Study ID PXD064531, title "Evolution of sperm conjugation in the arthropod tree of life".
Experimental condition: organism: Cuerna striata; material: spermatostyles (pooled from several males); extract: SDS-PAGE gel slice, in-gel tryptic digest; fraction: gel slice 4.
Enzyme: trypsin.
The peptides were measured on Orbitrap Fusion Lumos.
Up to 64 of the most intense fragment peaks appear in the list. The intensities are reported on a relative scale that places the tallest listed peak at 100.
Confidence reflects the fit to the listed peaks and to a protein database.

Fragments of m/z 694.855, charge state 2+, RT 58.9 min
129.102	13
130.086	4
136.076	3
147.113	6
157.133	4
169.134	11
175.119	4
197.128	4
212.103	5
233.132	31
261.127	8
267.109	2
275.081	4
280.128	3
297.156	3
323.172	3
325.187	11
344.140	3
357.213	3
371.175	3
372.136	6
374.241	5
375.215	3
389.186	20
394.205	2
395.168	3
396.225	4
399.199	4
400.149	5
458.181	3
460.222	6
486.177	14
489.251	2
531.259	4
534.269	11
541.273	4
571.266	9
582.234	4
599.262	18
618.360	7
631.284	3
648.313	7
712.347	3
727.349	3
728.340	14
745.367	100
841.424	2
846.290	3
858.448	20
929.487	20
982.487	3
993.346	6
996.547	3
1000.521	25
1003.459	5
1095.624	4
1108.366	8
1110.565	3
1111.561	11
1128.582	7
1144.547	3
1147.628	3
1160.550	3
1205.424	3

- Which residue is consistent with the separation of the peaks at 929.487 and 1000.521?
  Observed 71.034, residue mass 71.037, matched to alanine (A).

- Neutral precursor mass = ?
  1387.695 Da [(m/z − 1.00728) × 2].

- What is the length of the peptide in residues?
  12 amino acid residues.

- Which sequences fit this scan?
  M[+15.9949]LQAALPNC[+57.0215]NIK (almost certain)

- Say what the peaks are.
  147.11 y1, 374.24 y3, 534.27 y4, 648.31 y5, 745.37 y6, 858.45 y7, 929.49 y8, 1000.52 y9, 1128.58 y10, 261.13 b2, 389.19 b3, 460.22 b4, 531.26 b5, 129.10 y1-18, 130.09 y1-17, 357.21 y3-17, 631.28 y5-17, 728.34 y6-17, 841.42 y7-17, 1111.56 y10-17, 197.13 b2-64, 325.19 b3-64, 371.18 b3-18, 396.23 b4-64, 233.13 a2, 212.10 int PN, 275.08 int NC[+57.0215], 372.14 int PNC[+57.0215], 486.18 int PNC[+57.0215]N, 599.26 int PNC[+57.0215]NI

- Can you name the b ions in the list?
  b2, b3, b4 and b5.